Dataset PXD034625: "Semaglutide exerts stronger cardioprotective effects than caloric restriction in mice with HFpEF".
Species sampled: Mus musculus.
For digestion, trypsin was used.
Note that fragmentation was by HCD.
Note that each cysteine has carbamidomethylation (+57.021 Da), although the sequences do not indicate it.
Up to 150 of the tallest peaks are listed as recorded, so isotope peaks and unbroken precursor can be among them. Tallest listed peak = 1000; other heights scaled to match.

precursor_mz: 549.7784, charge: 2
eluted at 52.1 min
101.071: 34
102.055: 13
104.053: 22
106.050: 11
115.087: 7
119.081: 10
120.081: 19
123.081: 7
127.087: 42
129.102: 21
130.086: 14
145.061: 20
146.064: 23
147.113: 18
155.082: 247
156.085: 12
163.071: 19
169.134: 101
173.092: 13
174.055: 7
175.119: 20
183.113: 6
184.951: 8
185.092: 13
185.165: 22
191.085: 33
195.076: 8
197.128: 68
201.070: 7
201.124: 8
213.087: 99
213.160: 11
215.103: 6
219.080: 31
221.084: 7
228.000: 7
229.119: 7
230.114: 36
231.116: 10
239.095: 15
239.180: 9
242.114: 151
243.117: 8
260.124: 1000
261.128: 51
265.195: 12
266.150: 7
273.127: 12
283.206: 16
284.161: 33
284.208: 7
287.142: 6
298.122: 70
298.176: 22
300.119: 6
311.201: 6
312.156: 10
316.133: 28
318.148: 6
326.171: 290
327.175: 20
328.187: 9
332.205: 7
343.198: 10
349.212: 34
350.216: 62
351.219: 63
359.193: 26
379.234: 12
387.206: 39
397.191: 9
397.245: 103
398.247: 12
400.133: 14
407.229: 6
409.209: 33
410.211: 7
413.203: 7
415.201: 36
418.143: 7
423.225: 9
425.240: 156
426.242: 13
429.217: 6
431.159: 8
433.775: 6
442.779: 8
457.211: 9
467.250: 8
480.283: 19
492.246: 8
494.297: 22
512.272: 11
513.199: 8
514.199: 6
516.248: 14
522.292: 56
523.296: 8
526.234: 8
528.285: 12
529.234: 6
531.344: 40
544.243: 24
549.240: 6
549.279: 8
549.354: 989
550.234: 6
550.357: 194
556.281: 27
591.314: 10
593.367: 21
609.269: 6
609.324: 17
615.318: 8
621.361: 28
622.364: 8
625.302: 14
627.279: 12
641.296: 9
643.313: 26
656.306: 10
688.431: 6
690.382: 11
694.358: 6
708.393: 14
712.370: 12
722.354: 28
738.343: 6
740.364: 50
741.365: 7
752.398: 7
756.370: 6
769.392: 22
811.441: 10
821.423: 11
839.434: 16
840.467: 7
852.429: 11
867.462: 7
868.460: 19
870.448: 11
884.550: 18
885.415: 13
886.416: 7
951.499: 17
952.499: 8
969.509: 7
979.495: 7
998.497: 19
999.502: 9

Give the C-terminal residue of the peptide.
That is serine (S).

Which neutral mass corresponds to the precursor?
1097.542 Da. Working: subtract the proton mass 1.00728 from the m/z, then multiply by 2.

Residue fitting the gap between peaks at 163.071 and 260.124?
The residue matching the gap of 97.053 is proline (P), residue mass 97.053.

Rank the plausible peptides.
MSPVPDLVPGS (0.99)

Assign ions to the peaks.
* 106.050 = y1
* 163.071 = y2
* 260.124 = y3
* 359.193 = y4
* 219.080 = b2
* 316.133 = b3
* 415.201 = b4
* 627.279 = b6
* 740.364 = b7
* 839.434 = b8
* 145.061 = y2-H2O
* 242.114 = y3-H2O
* 201.070 = b2-H2O
* 298.122 = b3-H2O
* 397.191 = b4-H2O
* 609.269 = b6-H2O
* 722.354 = b7-H2O
* 821.423 = b8-H2O
* 191.085 = a2
* 387.206 = a4
* 712.370 = a7
* 811.441 = a8
* 127.087 = internal PG-CO
* 155.082 = internal PG
* 169.134 = internal PV-CO
* 185.092 = internal SP
* 185.165 = internal LV-CO
* 197.128 = internal PV
* 201.124 = internal DL-CO
* 213.087 = internal PD
* 213.160 = internal LV
* 229.119 = internal DL
* 266.150 = internal SPV-H2O
* 284.161 = internal SPV
* 312.156 = internal VPD
* 326.171 = internal PDL
* 328.187 = internal DLV
* 409.209 = internal PVPD
* 425.240 = internal VPDL
* 522.292 = internal PVPDL
* 621.361 = internal PVPDLV
* 104.053 = Imm-M
* 156.085 = internal PG 13C
* 243.117 = y3-H2O 13C
* 261.128 = y3 13C
* 327.175 = internal PDL 13C
* 410.211 = internal PVPD 13C
* 426.242 = internal VPDL 13C
* 523.296 = internal PVPDL 13C
* 622.364 = internal PVPDLV 13C
* 741.365 = b7 13C

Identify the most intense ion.
The identity of the m/z 260.124 peak is y3: the last 3 residues (PGS), charge 1+.